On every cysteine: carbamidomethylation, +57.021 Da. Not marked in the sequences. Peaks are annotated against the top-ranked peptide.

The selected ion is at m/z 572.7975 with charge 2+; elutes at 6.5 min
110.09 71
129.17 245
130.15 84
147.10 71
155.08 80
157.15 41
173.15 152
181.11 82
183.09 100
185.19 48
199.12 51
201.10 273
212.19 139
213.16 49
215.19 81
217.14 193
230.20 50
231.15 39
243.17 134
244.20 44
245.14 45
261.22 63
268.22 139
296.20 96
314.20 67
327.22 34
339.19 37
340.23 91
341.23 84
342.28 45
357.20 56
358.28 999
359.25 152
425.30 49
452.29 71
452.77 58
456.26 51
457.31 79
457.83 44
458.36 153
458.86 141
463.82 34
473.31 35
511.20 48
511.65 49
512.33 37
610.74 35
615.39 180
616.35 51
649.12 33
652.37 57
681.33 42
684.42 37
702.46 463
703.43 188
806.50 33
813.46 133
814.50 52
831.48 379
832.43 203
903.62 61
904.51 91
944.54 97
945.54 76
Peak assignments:
129.17 y1-H2O
147.10 y1
173.15 a2
183.09 b2-H2O
201.10 b2
243.17 y2-H2O
261.22 y2
296.20 b3-H2O
314.20 b3
340.23 y3-H2O
358.28 y3
359.25 y3 13C
425.30 b4-H2O
457.31 y4
615.39 y6
616.35 y6 13C
684.42 y7-H2O
702.46 y7
703.43 y7 13C
813.46 y8-H2O
831.48 y8
832.43 y8 13C
944.54 y9
Suggested sequence: EAIESGTVPNK 0.99
Modifications: none
Molecular formula: C48H81N13O19
Error: +2.9 ppm
Matched intensity: 62%
Bond coverage: 8 of 10
Organism: Nitrosopumilus maritimus
Measured neutral mass: 1143.580 Da
Order not shown by the fragments: E1-A2, G6-T7

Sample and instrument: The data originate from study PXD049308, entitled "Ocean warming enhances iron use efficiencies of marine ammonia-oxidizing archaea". In terms of species, the sample is from Nitrosopumilus maritimus SCM1. Recorded for this sample: strain: SCM1; material: whole cells; medium: trace metal clean medium with 1 mM ammonia. Protein cleavage by trypsin. The measurements were made on Orbitrap Fusion. MS2 resolution: low (0.5 m/z tolerance).